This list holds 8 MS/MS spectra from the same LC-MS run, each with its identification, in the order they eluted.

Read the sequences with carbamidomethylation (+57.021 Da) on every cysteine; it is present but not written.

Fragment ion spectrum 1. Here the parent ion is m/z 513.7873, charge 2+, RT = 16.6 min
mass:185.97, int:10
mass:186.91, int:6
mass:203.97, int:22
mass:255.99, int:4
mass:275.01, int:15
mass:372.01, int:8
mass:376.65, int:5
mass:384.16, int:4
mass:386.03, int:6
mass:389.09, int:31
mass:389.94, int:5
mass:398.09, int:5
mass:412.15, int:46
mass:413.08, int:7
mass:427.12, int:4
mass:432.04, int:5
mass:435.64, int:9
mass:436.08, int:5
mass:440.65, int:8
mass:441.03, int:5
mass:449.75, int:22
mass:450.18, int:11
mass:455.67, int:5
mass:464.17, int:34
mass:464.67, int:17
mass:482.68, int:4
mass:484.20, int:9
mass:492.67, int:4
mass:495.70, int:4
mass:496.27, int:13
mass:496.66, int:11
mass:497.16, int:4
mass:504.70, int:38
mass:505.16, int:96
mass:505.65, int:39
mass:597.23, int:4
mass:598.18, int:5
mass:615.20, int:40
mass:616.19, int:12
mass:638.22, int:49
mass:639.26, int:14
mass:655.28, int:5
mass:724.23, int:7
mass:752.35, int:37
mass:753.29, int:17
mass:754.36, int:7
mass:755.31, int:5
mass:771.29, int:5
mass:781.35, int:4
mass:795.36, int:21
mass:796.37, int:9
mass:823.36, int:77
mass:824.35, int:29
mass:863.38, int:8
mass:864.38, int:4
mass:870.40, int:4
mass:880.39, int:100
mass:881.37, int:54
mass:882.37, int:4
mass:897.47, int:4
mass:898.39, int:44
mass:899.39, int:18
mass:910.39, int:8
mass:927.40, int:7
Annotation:
b9: 880.39
p-H2O++: 505.16
b8: 823.36
b9 13C: 881.37
b6: 638.22
b4: 412.15
y6: 615.20
p-NH3++: 505.65
b7: 752.35
y9++: 464.17
y4: 389.09
b8 13C: 824.35
y2: 203.97
a8: 795.36
y3: 275.01
b6 13C: 639.26
y6 13C: 616.19
y2-H2O: 185.97
y8++: 435.64
b9++: 440.65
y9-NH3: 910.39
b9-NH3: 863.38
y4-NH3: 372.01
b4 13C: 413.08
y9: 927.40
y7: 771.29
y4 13C: 389.94
y6-NH3: 598.18
b3: 255.99
y6-H2O: 597.23
b9-NH3 13C: 864.38
y8: 870.40
a4: 384.16
ID: VGVRPENAGK
Confidence: 0.99
Precursor error: -1.7 ppm
Measured neutral mass: 1025.560 Da

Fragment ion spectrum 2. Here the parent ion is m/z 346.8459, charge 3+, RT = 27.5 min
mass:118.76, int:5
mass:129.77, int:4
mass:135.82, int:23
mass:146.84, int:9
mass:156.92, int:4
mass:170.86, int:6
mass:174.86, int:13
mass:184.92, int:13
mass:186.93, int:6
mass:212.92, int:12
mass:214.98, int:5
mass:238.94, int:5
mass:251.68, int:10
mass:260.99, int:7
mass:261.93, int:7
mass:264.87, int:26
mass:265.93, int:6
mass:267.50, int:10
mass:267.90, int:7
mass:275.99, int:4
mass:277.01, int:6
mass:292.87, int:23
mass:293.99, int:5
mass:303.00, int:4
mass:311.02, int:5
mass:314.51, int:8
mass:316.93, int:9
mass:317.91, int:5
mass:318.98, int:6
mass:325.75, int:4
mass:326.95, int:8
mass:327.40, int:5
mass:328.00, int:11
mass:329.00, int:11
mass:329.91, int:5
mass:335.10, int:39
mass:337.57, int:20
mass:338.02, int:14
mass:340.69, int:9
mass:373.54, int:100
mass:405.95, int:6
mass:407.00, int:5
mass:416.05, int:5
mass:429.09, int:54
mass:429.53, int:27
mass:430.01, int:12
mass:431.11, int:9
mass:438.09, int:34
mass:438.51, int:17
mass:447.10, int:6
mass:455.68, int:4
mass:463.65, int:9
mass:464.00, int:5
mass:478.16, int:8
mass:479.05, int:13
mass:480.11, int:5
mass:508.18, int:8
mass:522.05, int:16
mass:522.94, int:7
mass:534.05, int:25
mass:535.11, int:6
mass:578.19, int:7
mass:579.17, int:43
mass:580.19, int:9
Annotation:
y6++: 373.54
y3-H2O or y7-H2O++: 429.09
y7++: 438.09
y4++: 267.50
ID: YELVSYHK
Confidence: 0.98
Precursor error: -2.2 ppm
Measured neutral mass: 1037.516 Da

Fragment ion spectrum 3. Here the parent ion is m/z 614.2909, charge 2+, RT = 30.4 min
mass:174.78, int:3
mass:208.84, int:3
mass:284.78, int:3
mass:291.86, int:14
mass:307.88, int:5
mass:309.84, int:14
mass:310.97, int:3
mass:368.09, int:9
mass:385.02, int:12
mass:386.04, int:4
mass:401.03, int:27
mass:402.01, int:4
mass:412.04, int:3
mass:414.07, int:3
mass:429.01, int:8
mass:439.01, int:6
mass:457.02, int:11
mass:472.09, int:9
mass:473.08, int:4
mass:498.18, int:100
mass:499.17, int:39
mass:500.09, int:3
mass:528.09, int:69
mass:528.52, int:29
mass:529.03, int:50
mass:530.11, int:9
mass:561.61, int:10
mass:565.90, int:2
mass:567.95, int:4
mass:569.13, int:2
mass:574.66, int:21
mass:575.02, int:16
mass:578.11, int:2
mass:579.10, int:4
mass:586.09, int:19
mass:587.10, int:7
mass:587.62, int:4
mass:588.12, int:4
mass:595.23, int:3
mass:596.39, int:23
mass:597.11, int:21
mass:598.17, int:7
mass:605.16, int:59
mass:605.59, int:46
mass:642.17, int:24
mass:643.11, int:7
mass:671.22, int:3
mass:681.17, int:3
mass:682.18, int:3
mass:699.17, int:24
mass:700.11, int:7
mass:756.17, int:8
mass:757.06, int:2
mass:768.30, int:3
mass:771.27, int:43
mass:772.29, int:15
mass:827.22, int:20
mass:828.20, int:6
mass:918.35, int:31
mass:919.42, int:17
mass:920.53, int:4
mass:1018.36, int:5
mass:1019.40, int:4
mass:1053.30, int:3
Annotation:
y9++: 528.09
p-H2O++: 605.16
y7: 771.27
y8: 918.35
y3: 401.03
y6: 642.17
b6: 699.17
b8: 827.22
b5: 586.09
y8 13C: 919.42
y7 13C: 772.29
b3: 309.84
b3-H2O: 291.86
b4: 457.02
y4: 472.09
b7: 756.17
a4: 429.01
y6 13C: 643.11
b6 13C: 700.11
b5 13C: 587.10
b8 13C: 828.20
b4-H2O: 439.01
y3 13C: 402.01
a6: 671.22
b6-H2O: 681.17
b10: 1053.30
b7 13C: 757.06
ID: GDHFELGAPER
Confidence: 0.99
Precursor error: -0.6 ppm
Measured neutral mass: 1226.567 Da

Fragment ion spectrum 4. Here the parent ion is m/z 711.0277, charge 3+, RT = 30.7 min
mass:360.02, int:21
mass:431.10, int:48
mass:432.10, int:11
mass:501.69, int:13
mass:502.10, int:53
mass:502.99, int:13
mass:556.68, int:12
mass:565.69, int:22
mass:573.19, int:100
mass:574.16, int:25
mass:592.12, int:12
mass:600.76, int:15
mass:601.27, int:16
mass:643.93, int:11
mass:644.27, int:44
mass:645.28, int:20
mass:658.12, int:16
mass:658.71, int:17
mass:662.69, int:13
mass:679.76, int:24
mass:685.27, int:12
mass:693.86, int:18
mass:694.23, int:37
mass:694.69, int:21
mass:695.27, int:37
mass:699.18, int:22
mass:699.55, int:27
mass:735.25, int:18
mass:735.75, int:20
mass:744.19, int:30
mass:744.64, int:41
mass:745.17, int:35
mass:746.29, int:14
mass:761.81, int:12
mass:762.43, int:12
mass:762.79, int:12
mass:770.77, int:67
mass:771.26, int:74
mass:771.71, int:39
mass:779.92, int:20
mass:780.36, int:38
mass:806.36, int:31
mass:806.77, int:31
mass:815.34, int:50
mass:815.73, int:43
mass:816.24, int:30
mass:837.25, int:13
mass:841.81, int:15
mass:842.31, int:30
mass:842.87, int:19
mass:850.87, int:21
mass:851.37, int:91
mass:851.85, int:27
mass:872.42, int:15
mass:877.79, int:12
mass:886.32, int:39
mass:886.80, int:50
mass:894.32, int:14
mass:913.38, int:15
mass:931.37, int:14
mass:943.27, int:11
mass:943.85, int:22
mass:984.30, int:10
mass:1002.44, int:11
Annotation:
y6: 573.19
b18++: 851.37
y5: 502.10
b17++: 815.34
b19++: 886.80
y4: 431.10
y7: 644.27
b15++: 744.64
b16++: 780.36
b14++: 694.23
y8: 745.17
y14++: 679.76
b20++: 943.85
y12++ or b11++: 565.69
y3: 360.02
b13++: 658.71
b12++: 600.76
b18-H2O++: 841.81
b9: 872.42
y10: 931.37
y8 13C: 746.29
y11++: 501.69
y5 13C: 502.99
y11 or y21++: 1002.44
y4 13C: 432.10
y11-H2O or b10-NH3: 984.30
ID: KGTVSTAQVEQADATAAAANAR
Confidence: 0.99
Precursor error: -2.5 ppm
Measured neutral mass: 2130.061 Da

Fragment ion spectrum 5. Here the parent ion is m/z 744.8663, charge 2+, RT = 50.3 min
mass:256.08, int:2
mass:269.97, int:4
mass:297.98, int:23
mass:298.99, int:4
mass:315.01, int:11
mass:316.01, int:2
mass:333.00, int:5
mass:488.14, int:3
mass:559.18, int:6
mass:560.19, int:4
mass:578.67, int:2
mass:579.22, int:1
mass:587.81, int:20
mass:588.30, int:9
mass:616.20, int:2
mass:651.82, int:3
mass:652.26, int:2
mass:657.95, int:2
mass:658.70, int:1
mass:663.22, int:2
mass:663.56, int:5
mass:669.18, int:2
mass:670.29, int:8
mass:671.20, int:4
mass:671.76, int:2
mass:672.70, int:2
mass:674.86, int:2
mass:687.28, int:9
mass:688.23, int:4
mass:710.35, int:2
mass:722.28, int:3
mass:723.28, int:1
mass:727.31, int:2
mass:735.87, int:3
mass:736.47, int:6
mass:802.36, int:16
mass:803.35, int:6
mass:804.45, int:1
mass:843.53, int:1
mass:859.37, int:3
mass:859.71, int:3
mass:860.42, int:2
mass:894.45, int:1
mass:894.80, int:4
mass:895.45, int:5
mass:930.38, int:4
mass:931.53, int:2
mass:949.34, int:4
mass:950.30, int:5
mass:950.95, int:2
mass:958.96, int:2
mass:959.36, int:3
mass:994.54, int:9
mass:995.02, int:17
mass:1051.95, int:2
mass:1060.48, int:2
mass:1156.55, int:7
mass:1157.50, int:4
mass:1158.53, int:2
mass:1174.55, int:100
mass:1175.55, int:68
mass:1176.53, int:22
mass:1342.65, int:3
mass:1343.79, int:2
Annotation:
y9: 1174.55
y9 13C: 1175.55
b2-NH3: 297.98
y9++: 587.81
y6 or b6: 802.36
b2: 315.01
y5 or b5: 687.28
y4: 559.18
y2: 333.00
b7: 930.38
y7: 949.34
p-H2O++: 735.87
y10++: 651.82
b10: 1342.65
b10 13C: 1343.79
b7 13C: 931.53
ID: WKPQFDQPEWK
Confidence: 0.99
Precursor error: -1.1 ppm
Measured neutral mass: 1487.718 Da

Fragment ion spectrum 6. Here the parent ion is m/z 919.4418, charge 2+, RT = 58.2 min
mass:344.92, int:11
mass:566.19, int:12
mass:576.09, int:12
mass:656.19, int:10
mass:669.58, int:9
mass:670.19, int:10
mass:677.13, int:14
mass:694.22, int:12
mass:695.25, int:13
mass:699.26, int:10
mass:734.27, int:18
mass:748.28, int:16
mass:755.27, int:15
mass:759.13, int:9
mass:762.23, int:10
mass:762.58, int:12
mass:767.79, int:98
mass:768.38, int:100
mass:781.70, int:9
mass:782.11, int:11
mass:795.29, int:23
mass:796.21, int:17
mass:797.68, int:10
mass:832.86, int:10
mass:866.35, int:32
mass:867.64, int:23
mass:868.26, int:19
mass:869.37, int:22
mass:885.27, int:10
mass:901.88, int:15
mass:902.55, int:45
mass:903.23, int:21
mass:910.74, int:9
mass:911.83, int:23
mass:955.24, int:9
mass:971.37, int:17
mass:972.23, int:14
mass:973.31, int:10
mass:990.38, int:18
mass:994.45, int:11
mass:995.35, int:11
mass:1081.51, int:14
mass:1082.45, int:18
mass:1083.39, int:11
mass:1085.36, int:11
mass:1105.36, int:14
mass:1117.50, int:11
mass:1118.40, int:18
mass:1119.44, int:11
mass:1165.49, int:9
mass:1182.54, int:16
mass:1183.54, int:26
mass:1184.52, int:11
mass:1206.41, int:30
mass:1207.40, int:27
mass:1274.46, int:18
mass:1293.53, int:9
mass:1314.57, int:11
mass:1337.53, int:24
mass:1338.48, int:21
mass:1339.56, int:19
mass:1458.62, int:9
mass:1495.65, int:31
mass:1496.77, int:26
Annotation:
y8: 866.35
y7: 795.29
y11: 1182.54
y10: 1081.51
y5: 566.19
y6: 694.22
y9: 994.45
b5: 656.19
p-H2O++: 910.74
ID: YITFMTSQATQNAYAK
Confidence: 0.90
Precursor error: -1.4 ppm
Measured neutral mass: 1836.869 Da

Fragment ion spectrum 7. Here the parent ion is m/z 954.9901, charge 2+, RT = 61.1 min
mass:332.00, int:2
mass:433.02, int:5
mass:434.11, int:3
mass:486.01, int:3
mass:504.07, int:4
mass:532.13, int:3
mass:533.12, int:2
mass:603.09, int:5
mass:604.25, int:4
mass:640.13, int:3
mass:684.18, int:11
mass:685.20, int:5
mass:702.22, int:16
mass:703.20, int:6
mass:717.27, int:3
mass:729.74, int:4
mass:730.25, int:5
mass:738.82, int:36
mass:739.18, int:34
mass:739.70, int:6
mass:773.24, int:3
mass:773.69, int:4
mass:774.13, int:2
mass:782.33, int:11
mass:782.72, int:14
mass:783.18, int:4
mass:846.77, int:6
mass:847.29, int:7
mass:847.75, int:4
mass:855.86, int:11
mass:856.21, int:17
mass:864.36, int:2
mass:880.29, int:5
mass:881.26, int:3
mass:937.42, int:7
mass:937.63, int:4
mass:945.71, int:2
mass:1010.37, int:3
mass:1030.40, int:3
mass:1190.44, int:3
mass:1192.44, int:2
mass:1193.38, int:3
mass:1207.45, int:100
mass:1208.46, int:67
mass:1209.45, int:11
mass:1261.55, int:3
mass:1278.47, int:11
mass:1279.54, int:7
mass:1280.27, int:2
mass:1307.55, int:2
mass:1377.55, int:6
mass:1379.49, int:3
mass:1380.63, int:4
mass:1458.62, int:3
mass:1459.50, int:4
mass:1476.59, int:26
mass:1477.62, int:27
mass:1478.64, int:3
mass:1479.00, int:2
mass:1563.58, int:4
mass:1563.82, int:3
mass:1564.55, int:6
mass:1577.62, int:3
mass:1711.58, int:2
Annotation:
y11: 1207.45
y11 13C: 1208.46
y14++: 738.82
y14 13C: 1477.62
y14: 1476.59
y16++: 856.21
b7: 702.22
y15++: 782.72
b7-H2O: 684.18
y12: 1278.47
y12 13C: 1279.54
b7 13C: 703.20
b13: 1377.55
y8: 880.29
b4: 433.02
y14-NH3: 1459.50
y15: 1563.58
b15: 1577.62
y11-NH3: 1190.44
y13: 1379.49
y12-NH3: 1261.55
y5: 532.13
y7: 717.27
y8 13C: 881.26
y14-H2O: 1458.62
b11: 1192.44
y3: 332.00
ID: VVFSPTAPTEYNASLNAK
Confidence: 0.99
Precursor error: +1.4 ppm
Measured neutral mass: 1907.966 Da

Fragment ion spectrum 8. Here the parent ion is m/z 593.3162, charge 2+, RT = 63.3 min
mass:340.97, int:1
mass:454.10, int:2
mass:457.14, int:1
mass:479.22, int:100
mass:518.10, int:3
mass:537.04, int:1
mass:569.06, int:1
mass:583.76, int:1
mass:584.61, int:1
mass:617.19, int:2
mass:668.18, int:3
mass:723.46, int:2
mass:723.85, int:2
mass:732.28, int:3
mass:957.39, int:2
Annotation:
y9++: 479.22
y4: 518.10
b7: 668.18
y6: 732.28
y5: 617.19
y9: 957.39
b5: 454.10
b6: 569.06
ID: LDPGADVPVFR
Confidence: 0.99
Precursor error: -0.9 ppm
Measured neutral mass: 1184.618 Da

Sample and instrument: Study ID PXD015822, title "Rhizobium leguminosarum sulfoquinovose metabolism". The material is from Rhizobium cf. leguminosarum. The sample: material: whole cell lysate; treatment: sulfoquinovose. Protease for the digest: trypsin. Instrument used: LTQ Orbitrap Elite. Fragmentation used: CID. Expect fragment mass errors of up to 0.5 m/z.